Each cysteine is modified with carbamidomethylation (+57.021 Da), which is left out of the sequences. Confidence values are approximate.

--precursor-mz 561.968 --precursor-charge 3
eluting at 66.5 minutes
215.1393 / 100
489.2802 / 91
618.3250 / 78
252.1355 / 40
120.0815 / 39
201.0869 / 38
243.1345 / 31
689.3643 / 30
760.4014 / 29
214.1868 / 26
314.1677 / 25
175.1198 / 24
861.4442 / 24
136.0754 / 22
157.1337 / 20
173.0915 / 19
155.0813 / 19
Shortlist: {"ELLAEVPATAAEGSGLR": "90%"}
Matched intensity: 74%; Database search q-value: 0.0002; Precursor neutral mass: 1682.882 Da; Stretches of unproven order: E1-L2, L3-A8, G13-L16
Peaks accounted for:
175.1198 → y1
489.2802 → y5
618.3250 → y6
689.3643 → y7
760.4014 → y8
861.4442 → y9
243.1345 → b2
215.1393 → a2
155.0813 → int(AT-H2O)
173.0915 → int(AT)
201.0869 → int(AE)

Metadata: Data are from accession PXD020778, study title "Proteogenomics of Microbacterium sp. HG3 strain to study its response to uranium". The material is from Microbacterium sp. The study examines the proteome of Microbacterium sp. HG3 exposed to 10 µM uranyl nitrate compared with unexposed control cultures. Samples were taken 30 min, 4 h and 24 h after exposure, and spectra were searched against a protein database derived from the strain's complete genome. Experimental condition: strain: HG3. The proteins underwent trypsin digestion. The instrument was Q Exactive HF.